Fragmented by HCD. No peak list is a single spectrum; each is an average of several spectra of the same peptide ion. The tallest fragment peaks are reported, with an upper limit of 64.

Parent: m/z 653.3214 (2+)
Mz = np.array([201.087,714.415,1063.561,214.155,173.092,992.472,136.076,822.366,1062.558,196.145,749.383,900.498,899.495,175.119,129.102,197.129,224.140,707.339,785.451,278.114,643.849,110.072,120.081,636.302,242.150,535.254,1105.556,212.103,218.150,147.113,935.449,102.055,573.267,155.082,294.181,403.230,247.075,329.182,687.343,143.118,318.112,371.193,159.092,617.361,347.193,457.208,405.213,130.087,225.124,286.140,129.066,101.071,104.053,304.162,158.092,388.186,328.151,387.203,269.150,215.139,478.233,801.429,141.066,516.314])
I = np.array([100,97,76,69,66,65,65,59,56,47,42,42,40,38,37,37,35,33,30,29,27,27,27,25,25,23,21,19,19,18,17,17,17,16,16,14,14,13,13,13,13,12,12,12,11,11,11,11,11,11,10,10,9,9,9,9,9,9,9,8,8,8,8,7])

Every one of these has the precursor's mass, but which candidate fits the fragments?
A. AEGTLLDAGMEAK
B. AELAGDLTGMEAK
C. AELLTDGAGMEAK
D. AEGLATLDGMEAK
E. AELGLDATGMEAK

(E)

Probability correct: 99%
Identified fragments: Imm-E at 102.055, Imm-M at 104.053, y1-H2O at 129.102, y1-NH3 at 130.087, y1 at 147.113, a2 at 173.092, b2 at 201.087, y2 at 218.150, internal-GLD at 286.140, internal-GME at 318.112, y3-H2O at 329.182, y3 at 347.193, b4 at 371.193, y4 at 478.233, y5 at 535.254, y6 at 636.302, y7 at 707.339, y8 at 822.366, y9 at 935.449, y10 at 992.472, y11 at 1105.556